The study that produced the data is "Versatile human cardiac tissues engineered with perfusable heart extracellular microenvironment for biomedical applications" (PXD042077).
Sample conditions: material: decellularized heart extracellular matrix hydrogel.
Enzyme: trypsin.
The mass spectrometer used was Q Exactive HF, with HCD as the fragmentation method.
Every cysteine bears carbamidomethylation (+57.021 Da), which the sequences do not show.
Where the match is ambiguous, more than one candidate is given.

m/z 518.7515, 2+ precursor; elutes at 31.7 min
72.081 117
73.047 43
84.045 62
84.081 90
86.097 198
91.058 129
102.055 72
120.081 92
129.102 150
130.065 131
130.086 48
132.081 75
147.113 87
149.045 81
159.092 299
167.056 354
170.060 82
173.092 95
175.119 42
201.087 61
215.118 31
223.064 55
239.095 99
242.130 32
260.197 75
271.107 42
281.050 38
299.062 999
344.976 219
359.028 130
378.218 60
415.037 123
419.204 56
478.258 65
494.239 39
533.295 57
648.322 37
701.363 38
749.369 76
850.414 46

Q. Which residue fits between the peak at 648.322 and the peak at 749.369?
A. The interval measures 101.047 and matches threonine (T), residue mass 101.048.

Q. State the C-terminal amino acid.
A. Lysine, written K.

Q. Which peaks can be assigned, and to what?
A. 147.113 is y1 +K | 260.197 is y2 +I | 533.295 is y5 +GSE | 648.322 is y6 +D | 749.369 is y7 +T | 850.414 is y8 +T | 129.102 is y1-H2O | 130.086 is y1-NH3 | 84.045 is immonium E-H2O | 84.081 is immonium K-NH3 | 86.097 is immonium L/I | 102.055 is immonium E | 159.092 is immonium W

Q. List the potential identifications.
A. WTTDGSEIK [firm, 99%]